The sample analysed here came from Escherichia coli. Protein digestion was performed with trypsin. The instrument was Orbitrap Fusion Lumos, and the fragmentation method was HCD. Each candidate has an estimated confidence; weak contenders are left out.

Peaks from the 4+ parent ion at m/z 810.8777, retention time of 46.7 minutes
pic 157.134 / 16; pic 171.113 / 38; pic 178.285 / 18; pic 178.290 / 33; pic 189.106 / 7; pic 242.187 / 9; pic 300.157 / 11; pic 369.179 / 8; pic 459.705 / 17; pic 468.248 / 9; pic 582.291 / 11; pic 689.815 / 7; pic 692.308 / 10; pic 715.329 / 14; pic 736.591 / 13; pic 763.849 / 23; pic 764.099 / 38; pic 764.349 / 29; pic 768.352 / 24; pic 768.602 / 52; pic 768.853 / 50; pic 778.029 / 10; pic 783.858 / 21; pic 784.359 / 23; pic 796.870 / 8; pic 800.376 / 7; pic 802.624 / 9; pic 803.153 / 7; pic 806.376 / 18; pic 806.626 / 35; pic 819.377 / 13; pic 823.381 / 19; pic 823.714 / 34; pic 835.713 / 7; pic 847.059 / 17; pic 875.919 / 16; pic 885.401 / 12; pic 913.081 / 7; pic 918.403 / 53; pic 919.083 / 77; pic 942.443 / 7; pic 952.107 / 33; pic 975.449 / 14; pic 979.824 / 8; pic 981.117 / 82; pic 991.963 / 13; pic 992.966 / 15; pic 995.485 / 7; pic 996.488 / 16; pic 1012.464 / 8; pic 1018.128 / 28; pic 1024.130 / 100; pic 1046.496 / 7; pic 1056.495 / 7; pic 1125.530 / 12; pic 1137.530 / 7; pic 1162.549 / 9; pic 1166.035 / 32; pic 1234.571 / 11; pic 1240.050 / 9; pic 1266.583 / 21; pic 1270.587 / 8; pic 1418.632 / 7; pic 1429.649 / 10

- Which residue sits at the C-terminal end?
  R, arginine.

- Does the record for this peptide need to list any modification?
  No, none.

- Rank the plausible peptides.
  GIESVTDAHGYQTMLAHYGYKPEMEQER [99%]

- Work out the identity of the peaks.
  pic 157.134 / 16 none; pic 171.113 / 38 b2; pic 178.285 / 18 none; pic 178.290 / 33 none; pic 189.106 / 7 none; pic 242.187 / 9 none; pic 300.157 / 11 b3; pic 369.179 / 8 b4-18; pic 459.705 / 17 y7^2; pic 468.248 / 9 b5-18; pic 582.291 / 11 none; pic 689.815 / 7 none; pic 692.308 / 10 y5; pic 715.329 / 14 y11^2; pic 736.591 / 13 none; pic 763.849 / 23 none; pic 764.099 / 38 none; pic 764.349 / 29 none; pic 768.352 / 24 y26^4; pic 768.602 / 52 y26^4 13C; pic 768.853 / 50 y26^4 13C2; pic 778.029 / 10 none; pic 783.858 / 21 y12^2; pic 784.359 / 23 y12^2 13C; pic 796.870 / 8 none; pic 800.376 / 7 none; pic 802.624 / 9 none; pic 803.153 / 7 none; pic 806.376 / 18 parent-18^4; pic 806.626 / 35 parent-17^4; pic 819.377 / 13 y13^2; pic 823.381 / 19 y20^3; pic 823.714 / 34 y20^3 13C; pic 835.713 / 7 none; pic 847.059 / 17 y21^3; pic 875.919 / 16 y14^2; pic 885.401 / 12 y22^3; pic 913.081 / 7 none; pic 918.403 / 53 y7; pic 919.083 / 77 y23^3; pic 942.443 / 7 none; pic 952.107 / 33 y24^3; pic 975.449 / 14 none; pic 979.824 / 8 none; pic 981.117 / 82 y25^3; pic 991.963 / 13 y16^2; pic 992.966 / 15 none; pic 995.485 / 7 none; pic 996.488 / 16 none; pic 1012.464 / 8 none; pic 1018.128 / 28 none; pic 1024.130 / 100 y26^3; pic 1046.496 / 7 y8; pic 1056.495 / 7 none; pic 1125.530 / 12 none; pic 1137.530 / 7 y18^2; pic 1162.549 / 9 none; pic 1166.035 / 32 y19^2; pic 1234.571 / 11 y20^2; pic 1240.050 / 9 none; pic 1266.583 / 21 y10; pic 1270.587 / 8 none; pic 1418.632 / 7 none; pic 1429.649 / 10 y11